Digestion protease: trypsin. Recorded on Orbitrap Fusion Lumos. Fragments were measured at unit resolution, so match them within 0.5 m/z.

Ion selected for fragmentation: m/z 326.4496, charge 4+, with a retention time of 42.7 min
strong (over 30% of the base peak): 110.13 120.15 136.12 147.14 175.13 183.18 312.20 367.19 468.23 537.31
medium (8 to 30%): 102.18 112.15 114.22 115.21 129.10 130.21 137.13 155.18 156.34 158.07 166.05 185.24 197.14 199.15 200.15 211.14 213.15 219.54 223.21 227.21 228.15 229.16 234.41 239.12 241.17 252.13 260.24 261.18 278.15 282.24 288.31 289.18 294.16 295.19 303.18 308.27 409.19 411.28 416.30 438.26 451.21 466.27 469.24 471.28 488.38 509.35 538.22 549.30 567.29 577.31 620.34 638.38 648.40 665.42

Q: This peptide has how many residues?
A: The peptide has 12 residues.

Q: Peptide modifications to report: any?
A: No, nothing to report.

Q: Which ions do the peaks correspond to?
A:
m/z 175.13: y1
m/z 312.20: y2
m/z 411.28: y3
m/z 468.23: y4
m/z 567.29: y5
m/z 638.38: y6
m/z 200.15: b2
m/z 228.15: b4++
m/z 665.42: b6
m/z 158.07: y1-NH3
m/z 294.16: y2-H2O
m/z 295.19: y2-NH3
m/z 451.21: y4-NH3
m/z 549.30: y5-H2O
m/z 110.13: Imm-H
m/z 469.24: y4 13C

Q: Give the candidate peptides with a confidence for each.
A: AQVRPLAVGVHR, 0.99

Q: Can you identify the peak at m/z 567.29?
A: The peak at m/z 567.29 comes from y5, that is, the last 5 residues (VGVHR), charge 1+.

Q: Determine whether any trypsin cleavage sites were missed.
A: Zero.

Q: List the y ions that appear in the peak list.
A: y1, y2, y3, y4, y5 and y6.